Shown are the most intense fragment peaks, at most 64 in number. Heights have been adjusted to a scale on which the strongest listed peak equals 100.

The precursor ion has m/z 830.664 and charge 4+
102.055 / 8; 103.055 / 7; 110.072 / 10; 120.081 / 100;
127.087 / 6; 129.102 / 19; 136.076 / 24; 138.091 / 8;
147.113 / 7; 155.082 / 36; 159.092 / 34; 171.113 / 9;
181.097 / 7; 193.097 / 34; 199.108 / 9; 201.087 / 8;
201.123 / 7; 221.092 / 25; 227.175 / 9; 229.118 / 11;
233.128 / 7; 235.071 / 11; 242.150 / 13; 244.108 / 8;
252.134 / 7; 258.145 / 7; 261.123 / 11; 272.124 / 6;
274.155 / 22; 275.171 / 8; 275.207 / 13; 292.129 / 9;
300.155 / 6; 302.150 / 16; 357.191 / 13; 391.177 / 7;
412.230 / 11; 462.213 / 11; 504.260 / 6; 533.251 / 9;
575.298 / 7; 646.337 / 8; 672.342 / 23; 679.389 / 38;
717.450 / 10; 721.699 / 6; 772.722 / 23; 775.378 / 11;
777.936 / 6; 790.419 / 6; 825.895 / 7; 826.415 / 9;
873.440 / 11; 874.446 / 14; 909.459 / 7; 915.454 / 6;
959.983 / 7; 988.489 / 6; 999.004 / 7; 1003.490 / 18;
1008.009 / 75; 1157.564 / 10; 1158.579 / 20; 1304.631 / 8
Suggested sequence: IGWFAAEVEPGFPTAPDHFQQSVQPGLHQK with an M+1 precursor - 0.90
Mods: none | Elemental formula: C154H220N40O43 | Backbone bonds with an ion: 15 of 29 | Stretches of unproven order: I1-G2, P10-G11, P13-A15, P16-Q24, P25-L27
Identified fragments: {"imm. E": 102.055, "imm. H": 110.072, "imm. F": 120.081, "int(PG-28)": 127.087, "y1-18": 129.102, "y2(2+)": 138.091, "y1": 147.113, "int(PG)": 155.082, "imm. W": 159.092, "b2": 171.113, "int(PT-18)": 181.097, "int(PT)": 199.108, "int(AE)": 201.087, "int(EV-28)": 201.123, "int(EV)": 229.118, "int(GW)": 244.108, "y2-17": 258.145, "int(AAE)": 272.124, "y2": 275.171, "int(AEV)": 300.155, "int(PGF)": 302.150, "b3": 357.191, "int(GWF)": 391.177, "y3": 412.230, "int(GWFA)": 462.213, "b4": 504.260, "b5": 575.298, "b6": 646.337, "y18(3+)": 672.342, "y6": 679.389, "y21(3+)": 772.722, "b7": 775.378, "y7-17": 790.419, "y15(2+)": 873.440, "b8": 874.446, "y25(3+)": 915.454, "y18-18(2+)": 999.004, "b9": 1003.490, "y18(2+)": 1008.009, "b11": 1157.564, "y21(2+)": 1158.579, "b12": 1304.631}

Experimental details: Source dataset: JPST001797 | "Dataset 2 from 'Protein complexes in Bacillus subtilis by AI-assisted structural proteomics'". Material from Bacillus subtilis subsp. subtilis str. 168 was analysed. The sample: strain: 168; material: cell debris (insoluble fraction); treatment: in-cell crosslinking with DSSO; fraction: SCX 7, SEC 7. Proteins were subjected to digestion with trypsin. Tandem mass spectra were obtained on Q Exactive HF.